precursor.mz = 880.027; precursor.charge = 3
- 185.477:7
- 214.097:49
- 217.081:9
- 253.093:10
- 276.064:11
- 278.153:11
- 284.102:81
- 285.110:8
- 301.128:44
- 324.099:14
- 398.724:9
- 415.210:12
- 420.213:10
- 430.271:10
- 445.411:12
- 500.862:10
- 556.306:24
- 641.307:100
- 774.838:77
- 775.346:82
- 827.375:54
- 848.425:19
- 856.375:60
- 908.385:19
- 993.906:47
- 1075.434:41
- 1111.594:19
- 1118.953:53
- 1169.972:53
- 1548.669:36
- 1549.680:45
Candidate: WNTSYC(+57.02)DYPC(+57.02)QQAHWPEHMK
Estimated confidence: 99%
Modified residues: carbamidomethylation on C6 and carbamidomethylation on C10
Molecular formula: C116H156N32O34S3
Calculated mass: 2637.0624 Da
Explained intensity: 74%
Bond coverage: 10 of 19
Precursor neutral mass: 2637.059 Da
Marked peaks:
641.307 y(5)
775.346 y(12)²⁺ iso1
284.102 b(2)-NH3
774.838 y(12)²⁺
856.375 y(13)²⁺
827.375 y(6)
1118.953 y(17)²⁺
993.906 y(15)²⁺
1549.680 y(12) iso1
301.128 b(2)
1075.434 y(16)²⁺
1548.669 y(12)
324.099 internal YC(+57.02)
415.210 y(3)
278.153 y(2)
276.064 internal C(+57.02)D

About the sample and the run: In terms of species, the sample is from Homo sapiens. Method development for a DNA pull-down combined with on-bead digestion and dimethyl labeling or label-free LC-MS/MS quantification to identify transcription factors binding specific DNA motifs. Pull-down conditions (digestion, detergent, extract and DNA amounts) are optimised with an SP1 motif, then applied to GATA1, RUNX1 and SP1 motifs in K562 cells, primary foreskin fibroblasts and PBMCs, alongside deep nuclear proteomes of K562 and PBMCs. Recorded for this sample: strain: K562; treatment: none (nuclear proteome); extract: nuclear extract, FASP digest; method: label-free, SAX fractionation; fraction: SAX pH 5. Fragmentation type: HCD.